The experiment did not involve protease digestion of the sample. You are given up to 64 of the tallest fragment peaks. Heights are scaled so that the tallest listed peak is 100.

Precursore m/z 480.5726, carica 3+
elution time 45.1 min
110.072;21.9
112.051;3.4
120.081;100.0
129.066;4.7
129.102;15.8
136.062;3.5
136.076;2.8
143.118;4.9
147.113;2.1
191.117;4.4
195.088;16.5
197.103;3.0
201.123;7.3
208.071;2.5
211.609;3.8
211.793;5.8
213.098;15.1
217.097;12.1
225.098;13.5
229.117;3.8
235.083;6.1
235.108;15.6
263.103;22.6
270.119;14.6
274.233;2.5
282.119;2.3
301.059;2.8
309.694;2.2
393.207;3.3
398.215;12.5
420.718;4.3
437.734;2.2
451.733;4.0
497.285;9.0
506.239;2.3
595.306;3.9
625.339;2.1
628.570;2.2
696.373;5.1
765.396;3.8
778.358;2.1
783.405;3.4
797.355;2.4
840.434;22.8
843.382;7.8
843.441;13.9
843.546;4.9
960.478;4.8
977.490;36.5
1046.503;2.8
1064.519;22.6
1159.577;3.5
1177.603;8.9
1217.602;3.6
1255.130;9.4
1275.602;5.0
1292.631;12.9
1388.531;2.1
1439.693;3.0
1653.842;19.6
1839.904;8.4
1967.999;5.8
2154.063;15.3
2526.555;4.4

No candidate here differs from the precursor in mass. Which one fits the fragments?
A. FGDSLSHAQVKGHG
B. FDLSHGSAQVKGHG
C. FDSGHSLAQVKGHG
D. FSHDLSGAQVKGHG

B

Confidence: 99%
Fragment annotation: F immonium = 120.081 | y10 = 977.490 | y9 = 840.434 | b2 = 263.103 | y11 = 1064.519 | H immonium = 110.072 | y2-H2O = 195.088 | a2 = 235.108 | y2 = 213.098 | y3 = 270.119 | internal SH = 225.098 | y13 = 1292.631 | y4 = 398.215 | y5 = 497.285 | y12 = 1177.603 | internal LS = 201.123 | y7 = 696.373 | y13-NH3 = 1275.602 | y9++ = 420.718 | internal DL = 229.117 | y8-H2O = 765.396 | y8 = 783.405 | y12+++ = 393.207 | p = 1439.693 | internal SH-CO = 197.103 | y11-H2O = 1046.503 | b8-H2O = 797.355 | internal SHG = 282.119 | y6 = 625.339